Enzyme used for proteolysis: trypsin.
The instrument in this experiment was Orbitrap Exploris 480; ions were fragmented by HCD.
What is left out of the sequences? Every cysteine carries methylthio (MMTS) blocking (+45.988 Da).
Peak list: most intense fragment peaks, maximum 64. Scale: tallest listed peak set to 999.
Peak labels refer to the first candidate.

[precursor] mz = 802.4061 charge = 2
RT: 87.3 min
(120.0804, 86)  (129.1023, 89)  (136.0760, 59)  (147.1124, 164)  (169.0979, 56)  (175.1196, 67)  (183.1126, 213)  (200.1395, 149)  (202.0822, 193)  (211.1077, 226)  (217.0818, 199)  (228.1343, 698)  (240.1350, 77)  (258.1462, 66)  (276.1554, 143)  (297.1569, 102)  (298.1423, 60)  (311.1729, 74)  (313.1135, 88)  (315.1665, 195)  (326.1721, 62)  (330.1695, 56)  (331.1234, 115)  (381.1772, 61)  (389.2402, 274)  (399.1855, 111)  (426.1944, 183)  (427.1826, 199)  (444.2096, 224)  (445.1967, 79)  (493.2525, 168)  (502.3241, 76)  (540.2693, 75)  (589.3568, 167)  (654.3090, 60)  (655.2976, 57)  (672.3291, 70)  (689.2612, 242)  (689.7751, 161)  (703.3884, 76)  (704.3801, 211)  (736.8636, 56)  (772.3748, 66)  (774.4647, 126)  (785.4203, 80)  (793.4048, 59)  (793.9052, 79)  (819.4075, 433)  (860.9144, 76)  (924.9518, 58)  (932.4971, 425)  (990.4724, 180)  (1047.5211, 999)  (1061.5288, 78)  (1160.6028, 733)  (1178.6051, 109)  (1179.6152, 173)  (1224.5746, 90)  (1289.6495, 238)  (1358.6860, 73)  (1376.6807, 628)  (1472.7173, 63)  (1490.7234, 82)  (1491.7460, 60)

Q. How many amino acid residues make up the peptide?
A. Length: 14 residues.

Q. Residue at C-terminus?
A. Lysine [K].

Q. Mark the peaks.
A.
ion	m/z
y1	147.1124
y2	276.1554
y3	389.2402
y4	502.3241
y5	589.3568
y6	704.3801
y7	819.4075
y8	932.4971
y9	1047.5211
y10	1160.6028
y11	1289.6495
y12	1376.6807
y13	1490.7234
b2	228.1343
b3	315.1665
b4	444.2096
y1-H2O	129.1023
y2-H2O	258.1462
y13-H2O	1472.7173
y13-H2O++	736.8636
b2-NH3	211.1077
b3-H2O	297.1569
b3-NH3	298.1423
b4-H2O	426.1944
b4-NH3	427.1826
b5-NH3	540.2693
b6-H2O	654.3090
b6-NH3	655.2976
a2	200.1395
prec-H2O++	793.4048
int. NS	202.0822
int. SE	217.0818
int. NSE-H2O	313.1135
int. NSE	331.1234
int. SELD	445.1967
prec-H2O++ 13C	793.9052

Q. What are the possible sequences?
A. LNSELDLDDSILEK
Confidence: 0.99

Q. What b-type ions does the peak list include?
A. b2, b3 and b4.

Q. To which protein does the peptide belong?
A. DUF155 domain-containing protein (Rmnd1, Q1W176), residues 290 to 303.